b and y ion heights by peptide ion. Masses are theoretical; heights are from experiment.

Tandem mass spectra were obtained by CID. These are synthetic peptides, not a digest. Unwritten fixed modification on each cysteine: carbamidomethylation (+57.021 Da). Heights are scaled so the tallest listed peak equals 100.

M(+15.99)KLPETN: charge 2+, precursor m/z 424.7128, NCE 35
133.061 29 = y1
234.108 44 = y2
276.138 56 = b2
308.162 7 = b5++
358.686 20 = b6++
363.151 11 = y3
389.222 78 = b3
460.204 100 = y4
573.288 64 = y5
615.317 49 = b5
701.383 7 = y6
716.365 80 = b6

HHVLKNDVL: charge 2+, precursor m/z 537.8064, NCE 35
231.170 3 = y2
244.142 1 = b4++
275.125 40 = b2
365.211 6 = b6++
374.194 13 = b3
400.747 3 = y7++
422.725 19 = b7++
460.240 9 = y4
469.277 70 = y8++
472.259 100 = b8++
487.278 22 = b4
588.335 4 = y5
615.373 6 = b5
701.419 24 = y6
800.488 45 = y7
844.442 6 = b7
937.547 9 = y8
943.511 6 = b8

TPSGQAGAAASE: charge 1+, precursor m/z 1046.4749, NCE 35
471.220 6 = b5
505.225 7 = y6
542.257 22 = b6
576.262 12 = y7
599.278 6 = b7
670.315 19 = b8
704.321 10 = y8
741.353 71 = b9
761.342 24 = y9
812.390 100 = b10
848.374 28 = y10
899.422 36 = b11
945.427 8 = y11

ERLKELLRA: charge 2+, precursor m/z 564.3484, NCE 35
246.156 5 = y2
286.151 8 = b2
328.690 5 = b5++
365.235 21 = y6++
385.232 5 = b6++
399.235 5 = b3
421.777 24 = y7++
441.774 8 = b7++
472.324 24 = y4
499.827 100 = y8++
519.825 100 = b8++
527.330 13 = b4
601.367 5 = y5
656.373 11 = b5
729.462 5 = y6
842.546 13 = y7
882.541 5 = b7

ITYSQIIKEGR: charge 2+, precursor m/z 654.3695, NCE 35
215.139 11 = b2
232.140 22 = y2
361.183 22 = y3
378.202 6 = b3
465.772 22 = y8++
489.278 72 = y4
538.803 22 = b9++
547.304 100 = y9++
567.314 6 = b10++
593.293 17 = b5
597.828 78 = y10++
602.362 61 = y5
706.377 17 = b6
715.446 44 = y6
819.461 11 = b7
843.505 28 = y7
930.537 39 = y8
1076.599 28 = b9
1093.600 28 = y9
1133.620 22 = b10

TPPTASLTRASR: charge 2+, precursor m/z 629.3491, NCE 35
199.108 7 = b2
262.151 3 = y2
296.160 4 = b3
333.188 9 = y3
395.730 1 = y7++
397.208 2 = b4
431.249 3 = y8++
463.259 1 = b9++
468.245 4 = b5
481.773 2 = y9++
489.289 4 = y4
498.777 1 = b10++
530.299 63 = y10++
542.293 4 = b11++
555.277 5 = b6
578.825 100 = y11++
590.337 13 = y5
668.361 3 = b7
703.421 4 = y6
769.409 1 = b8
790.453 11 = y7
861.490 5 = y8
925.510 8 = b9
962.538 11 = y9
996.547 4 = b10
1059.591 29 = y10
1083.579 25 = b11

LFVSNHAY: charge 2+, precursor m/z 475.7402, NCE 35
182.081 3 = y1
253.118 1 = y2
261.160 48 = b2
345.664 4 = y6++
360.228 11 = b3
385.203 4 = b7++
390.177 1 = y3
419.198 2 = y7++
447.260 2 = b4
504.220 4 = y4
591.252 33 = y5
690.321 100 = y6
698.362 2 = b6
769.399 5 = b7
837.389 4 = y7

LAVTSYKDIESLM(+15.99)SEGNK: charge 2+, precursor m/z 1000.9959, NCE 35
284.197 1 = b3
318.177 5 = y3
385.245 6 = b4
447.220 4 = y4
472.277 3 = b5
496.277 3 = b9++
505.727 19 = y9++
534.252 13 = y5
560.798 5 = b10++
604.314 18 = b11++
619.782 2 = y11++
635.340 10 = b6
660.856 2 = b12++
681.287 12 = y6
683.830 4 = y12++
734.374 2 = b13++
763.435 5 = b7
765.361 5 = y13++
777.890 6 = b14++
794.371 8 = y7
808.877 6 = y14++
842.411 3 = b15++
859.401 26 = y15++
870.922 5 = b16++
878.462 34 = b8
881.403 32 = y8
908.935 28 = y16++
927.943 9 = b17++
944.454 6 = y17++
991.546 100 = b9
1010.446 11 = y9
1120.589 30 = b10
1123.530 24 = y10
1207.620 8 = b11
1238.557 41 = y11
1320.705 11 = b12
1366.652 26 = y12
1467.740 6 = b13
1529.715 13 = y13
1554.772 5 = b14
1616.747 7 = y14
1683.815 9 = b15
1717.795 4 = y15
1740.836 3 = b16
1854.879 3 = b17

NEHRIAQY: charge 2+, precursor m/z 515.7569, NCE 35
182.081 3 = y1
244.093 4 = b2
269.130 1 = b4++
310.140 6 = y2
361.191 6 = b6++
381.152 8 = b3
394.214 56 = y6++
425.220 100 = b7++
458.735 21 = y7++
494.261 5 = y4
537.253 9 = b4
650.337 24 = b5
721.374 21 = b6
787.421 20 = y6
849.433 4 = b7

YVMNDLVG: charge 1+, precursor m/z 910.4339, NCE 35
508.222 3 = b4
517.262 1 = y5
623.249 11 = b5
648.302 7 = y6
736.333 42 = b6
835.402 100 = b7

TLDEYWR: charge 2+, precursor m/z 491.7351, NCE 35
175.119 1 = y1
215.139 22 = b2
330.166 5 = b3
361.198 5 = y2
441.211 3 = y6++
459.209 4 = b4
524.262 9 = y3
622.272 2 = b5
653.304 9 = y4
768.331 100 = y5
808.351 1 = b6